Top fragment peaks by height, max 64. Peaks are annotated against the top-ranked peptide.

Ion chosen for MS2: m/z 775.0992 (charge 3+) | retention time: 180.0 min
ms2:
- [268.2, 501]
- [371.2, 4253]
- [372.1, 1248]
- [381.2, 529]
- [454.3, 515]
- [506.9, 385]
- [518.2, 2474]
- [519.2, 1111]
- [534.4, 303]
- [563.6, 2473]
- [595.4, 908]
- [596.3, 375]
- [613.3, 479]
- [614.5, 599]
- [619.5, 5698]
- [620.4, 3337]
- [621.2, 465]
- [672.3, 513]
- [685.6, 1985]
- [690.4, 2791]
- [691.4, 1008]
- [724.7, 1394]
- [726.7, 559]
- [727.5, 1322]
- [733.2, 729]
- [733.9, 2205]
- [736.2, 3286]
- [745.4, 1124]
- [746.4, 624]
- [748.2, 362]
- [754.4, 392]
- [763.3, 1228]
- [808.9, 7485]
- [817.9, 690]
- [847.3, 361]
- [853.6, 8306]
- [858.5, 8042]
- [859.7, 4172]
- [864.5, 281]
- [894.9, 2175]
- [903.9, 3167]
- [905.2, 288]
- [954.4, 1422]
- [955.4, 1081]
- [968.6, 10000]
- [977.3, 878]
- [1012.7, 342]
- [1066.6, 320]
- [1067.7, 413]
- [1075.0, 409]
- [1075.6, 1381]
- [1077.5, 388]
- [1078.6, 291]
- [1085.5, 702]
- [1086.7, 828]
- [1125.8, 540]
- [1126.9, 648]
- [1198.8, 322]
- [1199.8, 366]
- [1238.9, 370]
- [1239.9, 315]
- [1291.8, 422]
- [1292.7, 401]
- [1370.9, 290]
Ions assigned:
mz,ion
371.2,y3+
518.2,y4+
619.5,y5+
690.4,y6+
853.6,y7+
954.4,y8+
1085.5,y9+
1198.8,y10+
614.5,b4+
745.4,b5+
858.5,b6+
1012.7,b8+
1125.8,b9+
563.6,b9++
1238.9,b10+
685.6,b11++
736.2,b12++
903.9,b15++
977.3,b16++
1075.0,b18++
672.3,y6-H2O+
808.9,b13-H2O++
372.1,y3+ isotope
519.2,y4+ isotope
691.4,y6+ isotope
746.4,b5+ isotope
1239.9,b10+ isotope
Shortlist:
* [TMT6plex]-LASLMIPGLLMTYATM[Oxidation]PVR	very high
Mods: a TMT 6/10/11-plex tag on the N-terminus and oxidation on M16 | Molecular formula: C102[13C]4H180N23[15N]O27S3 | Error: +1.8 ppm | Explained intensity: 60% | Cleavages seen: 13 of 18 | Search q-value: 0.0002 | Protein: Uncharacterized protein (PAPYR_6968, A0ABQ8UDY3) | Location: 126-144

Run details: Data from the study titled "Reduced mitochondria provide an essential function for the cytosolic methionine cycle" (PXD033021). Material from Paratrimastix pyriformis was analysed. Sample details: material: cells; tmt channels: differential centrifugation subcellular fractions (LOPIT). Proteins were digested with trypsin. Spectra from Orbitrap Fusion, fragmentation method CID. Fragments were measured at unit resolution, so match them within 0.5 m/z.